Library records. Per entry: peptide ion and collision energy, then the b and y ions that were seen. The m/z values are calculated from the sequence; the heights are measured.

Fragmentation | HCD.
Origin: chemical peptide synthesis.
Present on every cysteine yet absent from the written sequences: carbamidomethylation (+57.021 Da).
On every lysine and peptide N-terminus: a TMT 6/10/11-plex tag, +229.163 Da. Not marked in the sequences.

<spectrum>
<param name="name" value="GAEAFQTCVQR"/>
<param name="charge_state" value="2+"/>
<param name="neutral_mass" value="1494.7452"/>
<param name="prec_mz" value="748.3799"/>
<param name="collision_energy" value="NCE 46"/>
<mz_array>1209.568 1094.514 1009.488 938.451 934.483 833.435 791.383 705.377 663.324 562.277 558.308 487.271 402.246 358.229 303.178 287.192 175.119</mz_array>
<intensity_array>1.00 1.00 6.00 3.00 5.00 21.00 3.00 45.00 5.00 6.00 100.00 68.99 6.00 21.00 8.00 24.00 48.00</intensity_array>
<ann>"y10" "b8" "y8" "y7" "b7" "b6" "y6" "b5" "y5" "y4" "b4" "b3" "y3" "b2" "y2" "b1" "y1"</ann>
</spectrum>

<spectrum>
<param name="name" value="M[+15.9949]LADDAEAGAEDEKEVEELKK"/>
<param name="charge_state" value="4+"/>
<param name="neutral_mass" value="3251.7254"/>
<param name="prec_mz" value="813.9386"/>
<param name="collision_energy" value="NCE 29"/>
<mz_array>1439.236 1438.771 1434.626 1382.229 1346.710 1332.814 1231.683 1204.065 1196.165 1190.556 1139.543 1131.643 1119.519 1104.703 1096.125 1067.614 1062.497 1025.488 991.460 975.660 967.574 959.516 921.822 910.061 898.143 862.418 859.800 846.618 845.540 821.458 791.381 754.765 733.534 731.086 712.079 688.399 676.354 666.911 645.385 607.043 602.389 564.029 561.327 552.855 490.290 488.334 423.812 377.206 376.276 367.270</mz_array>
<intensity_array>17.00 15.00 11.00 4.00 6.00 4.00 6.00 7.00 7.00 7.00 4.00 26.00 5.00 9.00 32.01 9.00 5.00 7.00 14.00 4.00 17.00 23.00 23.00 16.00 12.00 12.00 23.00 3.00 4.00 50.00 25.00 46.00 7.00 17.00 7.00 9.00 12.00 12.00 22.00 100.00 23.00 20.00 6.00 4.00 8.00 21.00 34.01 16.00 21.00 6.00</intensity_array>
<ann>"b20^2" "y20^2" "b12" "y19^2" "y18^2" "y7" "y16^2" "b18^2" "y15^2" "b10" "b17^2" "y14^2" "b9" "y5" "y13^2" "y12^2" "b8" "b15^2" "b7" "y4" "y10^2" "y20^3" "y19^3" "y9^2" "y18^3" "b6" "y17^3" "y3" "y8^2" "y16^3" "b5" "y14^3" "y2" "y13^3" "y12^3" "y11^3" "b4" "y7^2" "y10^3" "y9^3" "y6^2" "y8^3" "b3" "y5^2" "b2" "y4^2" "y3^2" "b1" "y1" "y2^2"</ann>
</spectrum>

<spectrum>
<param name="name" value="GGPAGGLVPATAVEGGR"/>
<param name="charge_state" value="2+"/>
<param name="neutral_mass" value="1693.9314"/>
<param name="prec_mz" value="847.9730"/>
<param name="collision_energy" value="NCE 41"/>
<mz_array>1408.754 1351.733 1254.680 1183.643 1178.673 1126.621 1107.636 1069.600 1006.588 956.516 857.448 838.498 760.395 739.430 689.358 626.346 588.310 569.324 517.273 512.303 441.266 418.204 344.213 289.162 287.192 232.140 175.119</mz_array>
<intensity_array>6.00 7.00 5.00 11.00 3.00 8.00 3.00 5.00 3.00 11.00 54.00 77.98 4.00 100.00 7.00 77.00 12.00 23.00 8.00 24.00 12.00 12.00 52.98 81.01 40.99 6.00 36.01</intensity_array>
<ann>"y16" "y15" "y14" "y13" "b12" "y12" "b11" "y11" "b10" "y10" "y9" "b8" "y8" "b7" "y7" "b6" "y6" "b5" "y5" "b4" "b3" "y4" "b2" "y3" "b1" "y2" "y1"</ann>
</spectrum>

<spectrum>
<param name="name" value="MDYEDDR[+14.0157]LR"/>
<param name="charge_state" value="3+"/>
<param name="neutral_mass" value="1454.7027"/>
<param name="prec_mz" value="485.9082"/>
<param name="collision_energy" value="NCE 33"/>
<mz_array>998.397 883.370 768.344 641.303 639.301 584.761 548.257 490.743 476.238 458.320 361.211 344.690 288.203 287.177 229.664 175.119</mz_array>
<intensity_array>4.00 28.00 6.00 4.00 9.00 7.00 3.00 29.00 29.00 2.00 4.00 12.00 3.00 100.00 22.00 10.00</intensity_array>
<ann>"b6" "b5" "b4" "b8^2" "b3" "b7^2" "y8^2" "y7^2" "b2" "y3" "b1" "y5^2" "y2" "y4^2" "y3^2" "y1"</ann>
</spectrum>

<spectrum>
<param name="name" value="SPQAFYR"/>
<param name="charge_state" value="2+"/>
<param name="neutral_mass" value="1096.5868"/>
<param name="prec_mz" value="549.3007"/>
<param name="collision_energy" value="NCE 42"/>
<mz_array>781.399 760.419 684.346 613.351 556.288 542.314 485.251 414.255 391.203 338.182 317.202 175.119</mz_array>
<intensity_array>42.99 25.00 8.00 85.01 12.00 62.01 7.00 1.00 2.00 13.00 74.02 100.00</intensity_array>
<ann>"y6" "b5" "y5" "b4" "y4" "b3" "y3" "b2" "y6^2" "y2" "b1" "y1"</ann>
</spectrum>

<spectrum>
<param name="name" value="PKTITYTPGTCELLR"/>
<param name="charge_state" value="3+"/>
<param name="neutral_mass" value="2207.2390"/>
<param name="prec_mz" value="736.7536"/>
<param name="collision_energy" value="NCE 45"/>
<mz_array>1524.773 1423.725 1310.641 1263.771 1209.593 1162.724 1046.530 1017.571 999.660 945.482 898.613 848.429 791.408 785.529 709.426 690.360 684.481 632.389 581.865 500.334 473.245 449.810 401.287 393.268 342.744 288.203 175.119</mz_array>
<intensity_array>2.00 3.00 7.00 3.00 7.00 8.00 10.00 2.00 9.00 43.99 6.00 22.00 6.00 12.00 4.00 8.00 10.00 18.01 20.00 36.01 2.00 31.01 16.00 46.00 16.00 8.00 100.00</intensity_array>
<ann>"y13" "y12" "y11" "b7" "y10" "b6" "y9" "b14^2" "b5" "y8" "b4" "y7" "y6" "b3" "b9^2" "y5" "b2" "b7^2" "b6^2" "b5^2" "y8^2" "b4^2" "y3" "b3^2" "b2^2" "y2" "y1"</ann>
</spectrum>

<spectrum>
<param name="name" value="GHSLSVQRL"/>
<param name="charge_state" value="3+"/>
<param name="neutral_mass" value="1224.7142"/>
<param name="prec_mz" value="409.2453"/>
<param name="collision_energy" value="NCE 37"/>
<mz_array>802.478 715.446 711.399 624.367 602.362 515.330 511.283 469.766 424.251 416.262 356.203 312.687 288.203 287.192 256.145 212.629 132.102</mz_array>
<intensity_array>5.00 14.00 1.00 2.00 100.00 24.00 43.99 2.00 93.99 26.00 4.00 3.00 10.00 39.99 42.99 89.01 8.00</intensity_array>
<ann>"y7" "y6" "b5" "b4" "y5" "y4" "b3" "b7^2" "b2" "y3" "b5^2" "b4^2" "y2" "b1" "b3^2" "b2^2" "y1"</ann>
</spectrum>

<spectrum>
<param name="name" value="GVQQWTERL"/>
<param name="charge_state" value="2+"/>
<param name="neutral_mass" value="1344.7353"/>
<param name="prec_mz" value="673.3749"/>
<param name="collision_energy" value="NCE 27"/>
<mz_array>1059.558 1058.547 960.490 929.504 832.431 828.457 704.373 642.377 607.828 518.293 514.319 417.246 386.260 288.203 287.192</mz_array>
<intensity_array>15.00 24.00 16.00 11.00 9.00 21.00 10.00 33.01 100.00 5.00 22.00 7.00 25.00 54.00 14.00</intensity_array>
<ann>"y8" "b7" "y7" "b6" "y6" "b5" "y5" "b4" "b8^2" "y4" "b3" "y3" "b2" "y2" "b1"</ann>
</spectrum>

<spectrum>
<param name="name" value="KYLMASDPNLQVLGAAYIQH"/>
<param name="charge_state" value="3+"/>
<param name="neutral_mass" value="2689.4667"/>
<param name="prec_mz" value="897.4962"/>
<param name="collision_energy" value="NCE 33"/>
<mz_array>1478.808 1423.769 1267.712 1152.685 1099.589 1066.103 1065.653 1030.584 995.066 994.616 971.531 966.555 910.013 872.462 863.576 860.479 796.450 759.378 750.491 739.908 702.357 682.886 634.360 631.320 587.428 576.846 560.283 533.330 497.812 432.291 397.219 375.749 294.218 284.135 156.077</mz_array>
<intensity_array>1.00 2.00 15.00 2.00 2.00 3.00 3.00 3.00 4.00 4.00 4.00 5.00 14.00 7.00 3.00 31.01 23.00 9.00 2.00 43.99 2.00 6.00 100.00 5.00 4.00 6.00 6.00 9.00 10.00 9.00 9.00 3.00 1.00 10.00 34.01</intensity_array>
<ann>"b9" "y13" "b7" "b6" "y10" "b16^2" "b5" "b15^2" "b14^2" "b4" "y9" "b13^2" "b12^2" "y8" "b3" "b11^2" "b10^2" "y7" "b2" "b9^2" "y6" "b8^2" "b7^2" "y5" "b1" "b6^2" "y4" "b5^2" "b4^2" "b3^2" "y3" "b2^2" "b1^2" "y2" "y1"</ann>
</spectrum>

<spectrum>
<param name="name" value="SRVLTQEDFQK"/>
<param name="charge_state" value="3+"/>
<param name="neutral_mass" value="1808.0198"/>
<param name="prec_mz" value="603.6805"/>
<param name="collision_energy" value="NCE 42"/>
<mz_array>1433.759 1305.700 1237.663 1158.632 1124.578 1043.605 1023.531 914.562 895.472 786.503 766.430 717.383 685.456 653.354 651.403 579.819 522.306 504.334 473.303 457.785 393.755 376.276 343.232 317.202 286.690 237.155</mz_array>
<intensity_array>1.00 2.00 2.00 18.99 5.00 4.00 3.00 3.00 10.00 6.00 22.00 4.00 4.00 6.00 43.99 79.00 17.00 54.00 10.00 15.00 8.00 100.00 6.00 5.00 6.00 28.00</intensity_array>
<ann>"b10" "b9" "y8" "b8" "y7" "b7" "y6" "b6" "y5" "b5" "y4" "b10^2" "b4" "b9^2" "y3" "b8^2" "b7^2" "y2" "b2" "b6^2" "b5^2" "y1" "b4^2" "b1" "b3^2" "b2^2"</ann>
</spectrum>

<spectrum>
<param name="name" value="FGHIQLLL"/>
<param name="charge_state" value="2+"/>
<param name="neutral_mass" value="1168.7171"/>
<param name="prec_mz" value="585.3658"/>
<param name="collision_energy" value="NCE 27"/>
<mz_array>925.546 812.462 684.403 571.319 519.819 486.329 463.276 406.734 358.270 342.705 245.186</mz_array>
<intensity_array>2.00 5.00 9.00 8.00 27.00 1.00 100.00 73.00 1.00 3.00 3.00</intensity_array>
<ann>"b6" "b5" "b4" "b3" "b7^2" "y4" "b6^2" "b5^2" "y3" "b4^2" "y2"</ann>
</spectrum>